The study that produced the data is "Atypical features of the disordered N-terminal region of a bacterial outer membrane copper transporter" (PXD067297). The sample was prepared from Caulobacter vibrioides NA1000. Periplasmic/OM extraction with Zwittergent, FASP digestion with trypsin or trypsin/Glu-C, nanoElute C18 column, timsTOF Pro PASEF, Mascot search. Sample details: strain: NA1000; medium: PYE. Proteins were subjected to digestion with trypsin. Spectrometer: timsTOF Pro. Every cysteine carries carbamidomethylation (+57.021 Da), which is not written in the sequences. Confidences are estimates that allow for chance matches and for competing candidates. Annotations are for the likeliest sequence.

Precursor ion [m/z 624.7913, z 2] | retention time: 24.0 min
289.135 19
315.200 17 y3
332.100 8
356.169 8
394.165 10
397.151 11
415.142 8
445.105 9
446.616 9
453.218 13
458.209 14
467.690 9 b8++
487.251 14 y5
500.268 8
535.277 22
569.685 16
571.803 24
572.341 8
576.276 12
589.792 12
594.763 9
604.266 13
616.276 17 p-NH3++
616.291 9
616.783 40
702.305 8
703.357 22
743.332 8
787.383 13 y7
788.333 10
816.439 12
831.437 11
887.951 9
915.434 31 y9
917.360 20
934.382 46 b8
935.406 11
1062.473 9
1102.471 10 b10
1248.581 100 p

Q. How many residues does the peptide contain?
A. A total of 11 residues.

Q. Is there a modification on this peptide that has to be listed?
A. Negative.

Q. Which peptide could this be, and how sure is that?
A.
1. WFAGYHGDPAK: very strong, 98%

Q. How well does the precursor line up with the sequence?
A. The calculated value is m/z 624.7935, and the resulting error is -3.4 ppm.

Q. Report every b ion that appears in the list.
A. b8 and b10.